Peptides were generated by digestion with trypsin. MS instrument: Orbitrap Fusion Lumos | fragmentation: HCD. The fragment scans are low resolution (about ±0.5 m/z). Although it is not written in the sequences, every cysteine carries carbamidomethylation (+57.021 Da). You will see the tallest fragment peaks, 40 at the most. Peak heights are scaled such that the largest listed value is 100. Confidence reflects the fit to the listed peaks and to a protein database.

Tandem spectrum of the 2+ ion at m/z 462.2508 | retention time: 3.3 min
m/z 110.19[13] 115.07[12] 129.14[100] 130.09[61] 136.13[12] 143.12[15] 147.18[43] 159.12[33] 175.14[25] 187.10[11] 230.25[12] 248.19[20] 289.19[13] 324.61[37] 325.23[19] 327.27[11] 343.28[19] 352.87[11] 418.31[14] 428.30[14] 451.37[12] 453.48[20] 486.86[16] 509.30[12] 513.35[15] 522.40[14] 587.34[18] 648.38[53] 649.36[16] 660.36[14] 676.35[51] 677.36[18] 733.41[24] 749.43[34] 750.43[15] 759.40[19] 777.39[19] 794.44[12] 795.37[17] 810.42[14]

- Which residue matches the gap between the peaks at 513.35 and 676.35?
  Peak-to-peak difference 163.00; matches tyrosine (Y), residue mass 163.06.

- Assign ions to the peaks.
  y1-H2O 129.14 | imm Y 136.13 | a2 143.12 | y1 147.18 | y2 248.19 | b3 327.27 | a4 428.30 | prec-H2O 2+ 453.48 | b5 513.35 | b6 676.35 | b6 M+1 677.36 | b7-H2O 759.40 | b7 777.39 | y7 810.42

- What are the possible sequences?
  #1 LGREGYTK [99%]

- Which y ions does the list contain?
  y1, y2 and y7.

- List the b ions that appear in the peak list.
  b3, b5, b6 and b7.

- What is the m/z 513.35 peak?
  The identity of the m/z 513.35 peak is b5: the first 5 residues (LGREG), charge 1+.